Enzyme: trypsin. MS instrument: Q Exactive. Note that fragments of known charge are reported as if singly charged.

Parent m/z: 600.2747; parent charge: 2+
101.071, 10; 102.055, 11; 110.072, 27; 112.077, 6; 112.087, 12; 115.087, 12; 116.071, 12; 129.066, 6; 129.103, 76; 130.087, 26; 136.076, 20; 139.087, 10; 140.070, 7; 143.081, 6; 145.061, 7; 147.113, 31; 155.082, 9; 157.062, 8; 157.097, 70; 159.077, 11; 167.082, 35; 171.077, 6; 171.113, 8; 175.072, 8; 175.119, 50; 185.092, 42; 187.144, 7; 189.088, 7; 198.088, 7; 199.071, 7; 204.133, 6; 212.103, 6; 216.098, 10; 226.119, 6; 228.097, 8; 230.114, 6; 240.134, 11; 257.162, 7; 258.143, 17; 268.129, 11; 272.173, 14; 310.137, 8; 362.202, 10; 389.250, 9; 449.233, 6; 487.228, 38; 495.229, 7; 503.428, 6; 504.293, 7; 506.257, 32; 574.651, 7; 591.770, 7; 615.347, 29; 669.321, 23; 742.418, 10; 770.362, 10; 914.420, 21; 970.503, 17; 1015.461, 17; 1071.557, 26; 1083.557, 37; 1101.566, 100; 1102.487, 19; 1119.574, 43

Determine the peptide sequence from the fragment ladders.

Precursor (2+) at m/z 600.2747: neutral mass 1198.535 Da.

y ladder (C-terminus first), start = water + proton (19.018):
y1 147.113: +128.095 = K
y3 362.202: +215.089 = a gap (could be N + T, or Q + S, in either order)
y4 449.233: +87.031 = S
y5 506.257: +57.024 = G
y6 669.321: +163.064 = Y
y7 770.362: +101.041 = T
y9 914.420: +144.058 = a gap (could be G + S, in either order)
y10 1015.461: +101.041 = T
y11 1102.487: +87.026 = S
From the last y ion to the whole peptide (MH+): 97.06 = P

Reading, N- to C-terminus: PST[gap 144.058]TYGS[gap 215.089]K (unresolved stretches are given as masses).

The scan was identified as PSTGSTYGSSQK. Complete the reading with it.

144.058: GS, 144.053 by calculation
215.089: SQ, 215.091 by calculation
Total: 1198.547 Da calculated, 1198.535 Da from the precursor.

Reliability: probable, 90%
What each peak is: imm Q 101.07, y_1-H2O 129.10, y_1-NH3 130.09, imm Y 136.08, y_1 147.11, a_2 157.10, b_2-H2O 167.08, b_2 185.09, y_2-H2O 257.16, a_3 258.14, b_3-H2O 268.13, y_3 362.20, y_4 449.23, y_5 506.26, precursor-NH3(2+) 591.77, y_6 669.32, y_7 770.36, y_9 914.42, y_10 1015.46, y_11 1102.49